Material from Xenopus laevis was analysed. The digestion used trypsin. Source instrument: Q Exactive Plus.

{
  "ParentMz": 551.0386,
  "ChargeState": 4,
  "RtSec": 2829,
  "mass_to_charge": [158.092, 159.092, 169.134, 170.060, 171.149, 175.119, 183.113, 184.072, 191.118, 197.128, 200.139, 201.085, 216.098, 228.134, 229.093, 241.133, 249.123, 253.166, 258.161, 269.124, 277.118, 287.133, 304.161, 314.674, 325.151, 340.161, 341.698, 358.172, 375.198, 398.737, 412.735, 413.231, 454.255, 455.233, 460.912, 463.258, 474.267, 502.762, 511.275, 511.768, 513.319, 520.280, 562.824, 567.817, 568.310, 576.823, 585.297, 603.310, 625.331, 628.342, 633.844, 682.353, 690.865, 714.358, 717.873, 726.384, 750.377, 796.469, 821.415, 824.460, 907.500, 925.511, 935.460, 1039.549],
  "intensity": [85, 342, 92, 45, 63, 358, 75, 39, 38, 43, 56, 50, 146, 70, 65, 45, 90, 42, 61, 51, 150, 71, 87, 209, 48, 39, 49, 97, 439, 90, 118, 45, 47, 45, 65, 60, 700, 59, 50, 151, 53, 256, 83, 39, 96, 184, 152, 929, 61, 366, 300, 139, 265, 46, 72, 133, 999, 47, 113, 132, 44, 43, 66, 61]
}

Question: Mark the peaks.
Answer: y1 (175.119), y2 (304.161), y3 (375.198), y4 (474.267), y5 (603.310), y6 (750.377), y7 (821.415), y8 (935.460), b4 (513.319), b5 (628.342), b5++ (314.674), b7 (824.460), b7++ (412.735), b8 (925.511), b8++ (463.258), b9 (1039.549), b9++ (520.280), b10++ (576.823), b11++ (633.844), b12++ (690.865), b12+++ (460.912), b13++ (726.384), y1-NH3 (158.092), y2-NH3 (287.133), y3-NH3 (358.172), y5-H2O (585.297), b2-NH3 (253.166), b8-H2O (907.500), b8-H2O++ (454.255), b9-H2O++ (511.275), b9-NH3++ (511.768), b10-H2O++ (567.817), b10-NH3++ (568.310), b11-NH3++ (625.331), b12-NH3++ (682.353), b13-NH3++ (717.873), a7 (796.469), int(PV-CO) (169.134), int(PV) (197.128), int(NL-CO) (200.139), int(AE) (201.085), int(TN) (216.098), int(NL) (228.134), int(NN) (229.093), int(FE-CO) (249.123), int(FE) (277.118)

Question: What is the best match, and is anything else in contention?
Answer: LRKDDPVTNLNNAFEVAER
Confidence: 0.99